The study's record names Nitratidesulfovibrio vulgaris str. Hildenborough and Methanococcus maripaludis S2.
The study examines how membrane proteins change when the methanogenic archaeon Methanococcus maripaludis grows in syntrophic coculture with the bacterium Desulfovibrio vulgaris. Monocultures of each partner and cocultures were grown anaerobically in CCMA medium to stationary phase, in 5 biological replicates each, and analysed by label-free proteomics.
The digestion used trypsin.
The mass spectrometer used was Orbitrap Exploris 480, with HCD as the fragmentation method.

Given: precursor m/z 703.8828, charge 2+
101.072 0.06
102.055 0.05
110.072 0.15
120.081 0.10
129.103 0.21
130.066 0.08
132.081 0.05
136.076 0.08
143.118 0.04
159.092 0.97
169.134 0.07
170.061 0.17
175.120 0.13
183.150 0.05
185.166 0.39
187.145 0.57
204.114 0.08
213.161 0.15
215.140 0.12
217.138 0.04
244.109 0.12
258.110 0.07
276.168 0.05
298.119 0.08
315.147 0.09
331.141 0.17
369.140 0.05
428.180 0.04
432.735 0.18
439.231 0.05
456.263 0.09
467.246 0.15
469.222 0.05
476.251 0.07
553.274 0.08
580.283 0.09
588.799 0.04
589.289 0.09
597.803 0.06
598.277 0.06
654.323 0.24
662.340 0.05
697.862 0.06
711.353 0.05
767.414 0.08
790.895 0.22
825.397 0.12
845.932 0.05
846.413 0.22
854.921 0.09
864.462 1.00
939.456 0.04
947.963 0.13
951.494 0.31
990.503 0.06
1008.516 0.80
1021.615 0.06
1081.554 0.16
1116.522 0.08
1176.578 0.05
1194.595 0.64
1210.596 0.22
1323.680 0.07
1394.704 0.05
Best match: LVWGSPITNYTR - firm
Mods: none; Formula: C65H99N17O18; Calculated mass: 1405.7354 Da; Precursor mass error: +11.1 ppm; Cleavages seen: 10 of 11; Protein: Putative mechanosensitive ion channel (MMP1486, Q6LX66); Protein's organism: Methanococcus maripaludis; Residues whose order the peaks leave open: L1-V2
Marked peaks:
m/z 136.076: immonium Y
m/z 159.092: immonium W
m/z 175.120: y1
m/z 185.166: a2
m/z 213.161: b2
m/z 244.109: internal WG
m/z 276.168: y2
m/z 331.141: internal WGS
m/z 432.735: y7++
m/z 439.231: y3
m/z 456.263: b4
m/z 467.246: y8-H2O++
m/z 476.251: y8++
m/z 553.274: y4
m/z 588.799: y10-H2O++
m/z 589.289: y10-NH3++
m/z 597.803: y10++
m/z 654.323: y5
m/z 767.414: y6
m/z 864.462: y7
m/z 951.494: y8
m/z 990.503: y9-H2O
m/z 1008.516: y9
m/z 1176.578: y10-H2O
m/z 1194.595: y10
Likely co-fragmented peptide: TIWQGEAIEAGKNLEMYR/3 at m/z 703.69, with b2 215.140, y3 469.222, y5 711.353, y6 825.397, y9 1081.554, y10 1210.596, y11 1323.680